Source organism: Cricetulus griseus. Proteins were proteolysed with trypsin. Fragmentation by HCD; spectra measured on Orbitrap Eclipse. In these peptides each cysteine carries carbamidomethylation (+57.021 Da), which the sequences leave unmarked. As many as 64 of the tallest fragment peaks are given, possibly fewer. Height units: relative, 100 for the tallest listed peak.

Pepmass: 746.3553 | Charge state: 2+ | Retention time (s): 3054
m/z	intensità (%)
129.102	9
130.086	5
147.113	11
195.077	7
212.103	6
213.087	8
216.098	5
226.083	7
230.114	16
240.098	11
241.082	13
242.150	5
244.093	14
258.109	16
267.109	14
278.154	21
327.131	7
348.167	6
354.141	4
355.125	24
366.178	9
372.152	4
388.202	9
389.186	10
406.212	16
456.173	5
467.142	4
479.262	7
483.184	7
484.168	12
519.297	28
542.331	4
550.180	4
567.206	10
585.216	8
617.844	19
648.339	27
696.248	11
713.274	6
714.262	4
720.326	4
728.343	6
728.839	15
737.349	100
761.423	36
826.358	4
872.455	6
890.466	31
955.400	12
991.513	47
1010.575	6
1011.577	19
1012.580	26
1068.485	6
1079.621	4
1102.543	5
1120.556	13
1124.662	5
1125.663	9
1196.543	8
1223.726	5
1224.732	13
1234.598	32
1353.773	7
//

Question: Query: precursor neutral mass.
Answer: First m/z − 1.00728, then × 2: 1490.696 Da.

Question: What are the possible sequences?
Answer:
1. QENETELELQMK (prob. 99%)

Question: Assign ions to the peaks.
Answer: y1 at 147.113; y2 at 278.154; y3 at 406.212; y4 at 519.297; y5 at 648.339; y6 at 761.423; y7 at 890.466; y8 at 991.513; y9 at 1120.556; y10 at 1234.598; b2 at 258.109; b3 at 372.152; y1-H2O at 129.102; y1-NH3 at 130.086; y3-H2O at 388.202; y3-NH3 at 389.186; y7-H2O at 872.455; y9-H2O at 1102.543; b2-H2O at 240.098; b2-NH3 at 241.082; b3-H2O at 354.141; b3-NH3 at 355.125; b4-H2O at 483.184; b4-NH3 at 484.168; b5-NH3 at 585.216; b6-H2O at 713.274; b6-NH3 at 714.262; b7-H2O at 826.358; b8-H2O at 955.400; b9-H2O at 1068.485; b10-H2O at 1196.543; a2 at 230.114; precursor-H2O^2 at 737.349; EN-CO internal at 216.098; EN-H2O internal at 226.083; LQ internal at 242.150; EN internal at 244.093

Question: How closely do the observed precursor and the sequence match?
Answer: Against the calculated m/z of 746.3534, the error is +2.5 ppm.

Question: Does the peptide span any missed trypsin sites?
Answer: It has none.

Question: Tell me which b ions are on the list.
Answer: b2 and b3.